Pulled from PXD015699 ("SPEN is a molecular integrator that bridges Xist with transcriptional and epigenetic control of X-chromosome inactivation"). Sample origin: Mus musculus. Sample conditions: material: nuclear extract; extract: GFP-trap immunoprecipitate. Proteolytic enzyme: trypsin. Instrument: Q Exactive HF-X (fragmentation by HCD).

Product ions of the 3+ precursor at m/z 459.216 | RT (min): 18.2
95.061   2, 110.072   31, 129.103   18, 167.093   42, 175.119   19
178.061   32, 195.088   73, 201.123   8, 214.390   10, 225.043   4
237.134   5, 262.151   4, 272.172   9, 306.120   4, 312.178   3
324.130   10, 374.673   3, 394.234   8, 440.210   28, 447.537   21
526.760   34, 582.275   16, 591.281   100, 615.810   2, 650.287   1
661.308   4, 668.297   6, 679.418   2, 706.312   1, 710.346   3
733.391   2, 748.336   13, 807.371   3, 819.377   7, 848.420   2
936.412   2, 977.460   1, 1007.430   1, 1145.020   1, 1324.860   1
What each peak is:
175.12: y1 +R
262.15: y2 +S
668.30: y5 +ENY
526.76: y8^2+ +VER
591.28: y9^2+ +E
440.21: y10^3+ +H
195.09: b2 +GH
324.13: b3 +E
650.29: y5-18
807.37: y6-17
936.41: y7-17
582.28: y9-18^2+
306.12: b3-18
819.38: b7-18
167.09: a2
110.07: imm. H
Best match: GHEVERENYSR - firm
Theoretical neutral mass: 1374.6276 Da; Share of listed intensity explained: 71%; Cleavages seen: 6 of 10; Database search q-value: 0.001; Source protein: Probable JmjC domain-containing histone demethylation protein 2C (Jmjd1c, Q69ZK6); Observed mass: 1374.626 Da